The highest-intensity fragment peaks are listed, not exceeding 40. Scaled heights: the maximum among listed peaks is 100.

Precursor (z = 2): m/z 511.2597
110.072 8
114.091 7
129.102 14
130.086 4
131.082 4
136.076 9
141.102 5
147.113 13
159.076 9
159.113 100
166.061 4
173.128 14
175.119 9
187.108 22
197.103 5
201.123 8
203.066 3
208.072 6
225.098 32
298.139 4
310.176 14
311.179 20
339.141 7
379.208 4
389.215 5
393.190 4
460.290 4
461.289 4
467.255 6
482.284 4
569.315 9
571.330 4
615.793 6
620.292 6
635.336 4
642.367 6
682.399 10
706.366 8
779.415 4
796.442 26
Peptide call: DSLAK[GG]M[Oxidation]AR
Conf.: highly likely
Modifications: a diglycine remnant of ubiquitin on K5 and oxidation on M6; Molecular formula: C40H72N14O15S; Calculated mass: 1020.5022 Da; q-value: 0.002; Protein's organism: Phaffia rhodozyma
Assigned peaks: 175.12: y1+, 203.07: b2+, 298.14: b3-H2O+, 393.19: y3+, 571.33: y4-CH4SO+, 642.37: y5-CH4SO+, 706.37: y5+

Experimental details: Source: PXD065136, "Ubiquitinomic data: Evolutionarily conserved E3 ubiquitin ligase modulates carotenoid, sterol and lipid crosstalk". The sample is from Phaffia rhodozyma. Conditions of this sample: strain: CBS 6938; genotype: wild type; material: cells; time: 12 h culture; extract: K-ε-GG ubiquitin remnant peptide enrichment. Proteins were subjected to digestion with trypsin. Tandem mass spectra were obtained on Q Exactive HF-X by means of HCD fragmentation.